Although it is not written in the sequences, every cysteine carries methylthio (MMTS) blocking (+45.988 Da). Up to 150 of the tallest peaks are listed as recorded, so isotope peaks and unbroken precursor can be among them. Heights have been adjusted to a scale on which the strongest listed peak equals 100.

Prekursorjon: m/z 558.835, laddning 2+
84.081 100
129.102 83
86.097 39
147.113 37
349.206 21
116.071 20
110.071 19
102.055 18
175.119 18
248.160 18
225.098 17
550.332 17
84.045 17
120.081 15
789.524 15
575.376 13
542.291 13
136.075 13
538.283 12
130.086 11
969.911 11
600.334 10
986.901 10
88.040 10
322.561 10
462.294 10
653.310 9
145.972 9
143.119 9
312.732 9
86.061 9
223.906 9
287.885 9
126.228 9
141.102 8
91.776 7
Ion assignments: E-H2O immonium at 84.05, K-NH3 immonium at 84.08, L/I immonium at 86.10, E immonium at 102.06, y1-H2O at 129.10, y1-NH3 at 130.09, y1 at 147.11, y2 at 248.16, y3 at 349.21, y4 at 462.29, b5 at 542.29, y5 at 575.38
Assignment: KGENILLTTK (near certain)
Modifications: none; Intensity explained: 57%; Backbone bonds with an ion: 5 of 9; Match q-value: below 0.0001; Measured neutral mass: 1115.655 Da

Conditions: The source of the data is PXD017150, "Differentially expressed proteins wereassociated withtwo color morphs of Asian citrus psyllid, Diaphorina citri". This one is from Diaphorina citri. The proteins were cleaved with trypsin. Data acquired on Q Exactive.